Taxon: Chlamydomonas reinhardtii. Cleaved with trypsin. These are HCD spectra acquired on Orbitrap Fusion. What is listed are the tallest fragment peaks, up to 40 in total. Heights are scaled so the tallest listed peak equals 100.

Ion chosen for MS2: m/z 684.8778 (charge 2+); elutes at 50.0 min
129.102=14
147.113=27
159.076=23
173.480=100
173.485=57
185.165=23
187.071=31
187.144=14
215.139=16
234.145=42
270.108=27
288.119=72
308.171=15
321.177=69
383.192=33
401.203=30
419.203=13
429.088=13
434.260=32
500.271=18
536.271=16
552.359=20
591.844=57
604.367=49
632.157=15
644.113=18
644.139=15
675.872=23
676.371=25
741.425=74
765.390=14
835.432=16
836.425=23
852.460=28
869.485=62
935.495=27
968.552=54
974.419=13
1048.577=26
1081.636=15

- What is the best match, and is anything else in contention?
  GETLVQHAVISSK (firm)

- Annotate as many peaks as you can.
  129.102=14 y1-H2O
147.113=27 y1
159.076=23 a2
173.480=100 ?
173.485=57 ?
185.165=23 ?
187.071=31 b2
187.144=14 int. TL-CO
215.139=16 int. TL
234.145=42 y2
270.108=27 b3-H2O
288.119=72 b3
308.171=15 int. HAV
321.177=69 y3
383.192=33 ?
401.203=30 b4
419.203=13 ?
429.088=13 ?
434.260=32 y4
500.271=18 b5
536.271=16 ?
552.359=20 ?
591.844=57 y11++
604.367=49 y6
632.157=15 ?
644.113=18 ?
644.139=15 ?
675.872=23 precursor-H2O++
676.371=25 precursor-NH3++
741.425=74 y7
765.390=14 b7
835.432=16 ?
836.425=23 b8
852.460=28 y8-NH3
869.485=62 y8
935.495=27 b9
968.552=54 y9
974.419=13 ?
1048.577=26 b10
1081.636=15 y10

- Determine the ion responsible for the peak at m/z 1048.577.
  Assignment for m/z 1048.577: b10, i.e. the first 10 residues (GETLVQHAVI), charge 1+.

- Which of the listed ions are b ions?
  b2, b3, b4, b5, b7, b8, b9 and b10.

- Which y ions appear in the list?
  y1, y2, y3, y4, y6, y7, y8, y9, y10 and y11.